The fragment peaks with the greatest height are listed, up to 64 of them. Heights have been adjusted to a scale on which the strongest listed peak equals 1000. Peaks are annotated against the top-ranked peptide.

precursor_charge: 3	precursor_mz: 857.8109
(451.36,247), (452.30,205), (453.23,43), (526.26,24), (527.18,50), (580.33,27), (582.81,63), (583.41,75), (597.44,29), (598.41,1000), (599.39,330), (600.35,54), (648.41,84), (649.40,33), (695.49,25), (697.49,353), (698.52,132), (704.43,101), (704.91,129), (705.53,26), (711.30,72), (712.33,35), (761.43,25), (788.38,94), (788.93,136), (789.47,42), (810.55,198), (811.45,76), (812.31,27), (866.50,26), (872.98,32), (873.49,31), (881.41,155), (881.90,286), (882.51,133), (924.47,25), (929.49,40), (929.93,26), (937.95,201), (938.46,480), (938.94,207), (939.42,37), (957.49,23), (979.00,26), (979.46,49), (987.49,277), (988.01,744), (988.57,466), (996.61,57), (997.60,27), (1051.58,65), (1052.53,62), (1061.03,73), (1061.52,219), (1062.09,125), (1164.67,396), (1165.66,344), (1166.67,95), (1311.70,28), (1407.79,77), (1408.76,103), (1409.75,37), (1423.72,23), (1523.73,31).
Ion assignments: 451.36 y1, 580.33 y2-18, 598.41 y2, 599.39 y2 isotope, 648.41 b3, 649.40 b3 isotope, 697.49 y3, 698.52 y3 isotope, 704.43 y10^2, 788.38 b12^2, 810.55 y4, 811.45 y4 isotope, 866.50 b5, 881.90 b14^2, 938.46 b15^2, 988.01 b16^2, 996.61 y6, 997.60 y6 isotope, 1051.58 b7, 1061.52 b17^2, 1164.67 b8, 1165.66 b8 isotope, 1407.79 y10
Putative peptide: [+304.2071]-FPVSMGQLPENADALVFK[+304.2071] 99%
PTMs: a TMTpro tag on the N-terminus and a TMTpro tag on K18
Calculated monoisotopic mass: 2570.4064 Da
Precursor error: +1.7 ppm
Share of listed intensity explained: 62%
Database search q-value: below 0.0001
Protein's organism: Streptomyces formicae
Observed mass: 2570.411 Da
Residues whose order the peaks leave open: F1-V3, S4-M5, G6-Q7, P9-A12, D13-A14

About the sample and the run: The sample derives from Streptomyces formicae. Sample details: material: whole-cell biomass; medium: SFM agar; time: 5 days growth. Enzymatic digestion was performed using trypsin. Instrument: Orbitrap Eclipse, CID. Fragment tolerance: 0.5 m/z.